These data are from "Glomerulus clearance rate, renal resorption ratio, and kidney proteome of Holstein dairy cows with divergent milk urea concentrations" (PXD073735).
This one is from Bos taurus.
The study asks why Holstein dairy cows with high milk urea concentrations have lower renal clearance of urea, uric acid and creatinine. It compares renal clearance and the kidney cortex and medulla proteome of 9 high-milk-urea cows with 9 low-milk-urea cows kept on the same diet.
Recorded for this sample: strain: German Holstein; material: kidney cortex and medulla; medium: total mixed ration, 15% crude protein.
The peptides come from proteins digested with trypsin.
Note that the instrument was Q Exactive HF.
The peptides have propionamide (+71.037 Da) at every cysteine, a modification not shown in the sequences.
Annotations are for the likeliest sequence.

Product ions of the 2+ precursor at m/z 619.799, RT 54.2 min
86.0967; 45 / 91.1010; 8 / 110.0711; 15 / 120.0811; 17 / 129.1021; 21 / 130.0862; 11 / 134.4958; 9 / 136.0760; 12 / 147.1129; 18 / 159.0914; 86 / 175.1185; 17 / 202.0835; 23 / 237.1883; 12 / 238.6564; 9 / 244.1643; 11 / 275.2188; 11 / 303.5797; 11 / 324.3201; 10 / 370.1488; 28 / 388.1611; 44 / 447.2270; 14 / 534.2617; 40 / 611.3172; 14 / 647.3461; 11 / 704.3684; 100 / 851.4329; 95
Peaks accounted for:
- 175.1185: y1 +R
- 447.2270: y4 +GSQ
- 534.2617: y5 +S
- 647.3461: y6 +I
- 704.3684: y7 +G
- 851.4329: y8 +F
- 202.0835: b2 +NS
- 388.1611: b3 +W
- 370.1488: b3-H2O
- 86.0967: imm. L/I
- 120.0811: imm. F
- 159.0914: imm. W
Candidate sequences:
- NSWFGISGSQR, probability 99%
Elemental formula: C54H79N17O17; Share of listed intensity explained: 75%; Species: Bos taurus; Order taken from the database: N1-S2, G8-Q10